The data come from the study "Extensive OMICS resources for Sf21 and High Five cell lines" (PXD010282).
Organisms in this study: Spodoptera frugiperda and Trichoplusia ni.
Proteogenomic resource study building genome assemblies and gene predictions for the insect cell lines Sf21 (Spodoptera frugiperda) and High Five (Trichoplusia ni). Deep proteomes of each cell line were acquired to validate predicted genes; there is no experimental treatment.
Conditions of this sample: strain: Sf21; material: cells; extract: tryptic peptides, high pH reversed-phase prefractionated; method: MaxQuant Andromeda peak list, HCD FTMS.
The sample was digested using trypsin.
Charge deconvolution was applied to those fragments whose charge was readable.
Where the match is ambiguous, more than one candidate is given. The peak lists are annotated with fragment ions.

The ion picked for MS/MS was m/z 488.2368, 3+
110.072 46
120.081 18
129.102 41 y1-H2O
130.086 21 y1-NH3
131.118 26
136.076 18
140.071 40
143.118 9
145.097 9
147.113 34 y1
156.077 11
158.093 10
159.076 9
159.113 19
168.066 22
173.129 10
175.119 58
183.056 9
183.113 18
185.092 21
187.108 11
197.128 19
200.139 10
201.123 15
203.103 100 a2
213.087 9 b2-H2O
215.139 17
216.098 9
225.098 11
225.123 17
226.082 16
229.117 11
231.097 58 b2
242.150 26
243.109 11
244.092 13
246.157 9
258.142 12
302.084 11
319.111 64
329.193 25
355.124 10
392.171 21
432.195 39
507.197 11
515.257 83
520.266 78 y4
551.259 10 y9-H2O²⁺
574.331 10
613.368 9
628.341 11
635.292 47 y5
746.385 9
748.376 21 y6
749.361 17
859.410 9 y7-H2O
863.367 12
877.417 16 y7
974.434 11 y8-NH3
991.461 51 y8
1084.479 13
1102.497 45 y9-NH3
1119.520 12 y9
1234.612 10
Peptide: TELQNELDGC[Carbamidomethyl]RK
Est. probability: 99%
Modified residues: carbamidomethylation on C10 | Precursor error: +0.3 ppm | Neutral mass: 1461.689 Da | Residues whose order the peaks leave open: T1-E2, G9-R11